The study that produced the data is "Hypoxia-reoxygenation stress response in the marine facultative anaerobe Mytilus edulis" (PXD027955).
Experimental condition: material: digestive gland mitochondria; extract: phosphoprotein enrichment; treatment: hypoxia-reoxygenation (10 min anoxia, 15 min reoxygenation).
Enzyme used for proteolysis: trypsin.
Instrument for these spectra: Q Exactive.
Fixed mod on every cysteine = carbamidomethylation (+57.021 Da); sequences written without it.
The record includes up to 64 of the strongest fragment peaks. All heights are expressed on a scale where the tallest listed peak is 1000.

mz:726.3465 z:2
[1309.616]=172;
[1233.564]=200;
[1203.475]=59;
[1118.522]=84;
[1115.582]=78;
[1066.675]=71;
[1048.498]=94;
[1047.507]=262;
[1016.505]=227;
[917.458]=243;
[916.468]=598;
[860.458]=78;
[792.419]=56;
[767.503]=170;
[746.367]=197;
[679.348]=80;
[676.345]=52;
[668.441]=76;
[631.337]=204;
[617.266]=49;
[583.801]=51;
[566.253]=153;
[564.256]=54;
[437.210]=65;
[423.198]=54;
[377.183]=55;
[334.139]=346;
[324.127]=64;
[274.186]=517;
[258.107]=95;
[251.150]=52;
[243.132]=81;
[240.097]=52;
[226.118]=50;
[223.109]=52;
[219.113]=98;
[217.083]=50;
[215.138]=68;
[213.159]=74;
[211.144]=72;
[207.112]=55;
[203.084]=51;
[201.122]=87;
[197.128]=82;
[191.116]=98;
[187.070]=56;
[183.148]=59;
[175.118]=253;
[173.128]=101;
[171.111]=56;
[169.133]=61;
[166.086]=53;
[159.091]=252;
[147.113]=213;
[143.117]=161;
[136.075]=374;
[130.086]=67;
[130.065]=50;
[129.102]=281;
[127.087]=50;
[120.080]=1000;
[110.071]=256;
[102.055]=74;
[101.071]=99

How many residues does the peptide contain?
Its length is 13 residues.

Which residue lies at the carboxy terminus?
Arginine (R)

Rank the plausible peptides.
  FADAMGLDLEDVR (0.99)

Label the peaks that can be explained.
ion	m/z
y1	175.118
y2	274.186
y5	631.337
y6	746.367
y8	916.468
y9	1047.507
y11	1233.564
b2	219.113
b3	334.139
a2	191.116
int(GL-28)	143.117
int(GL)	171.111
int(AD)	187.070
int(AM)	203.084
int(LE-28)	215.138
int(LE)	243.132
int(ADA)	258.107
immonium E	102.055
immonium F	120.080

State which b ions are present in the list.
b2 and b3.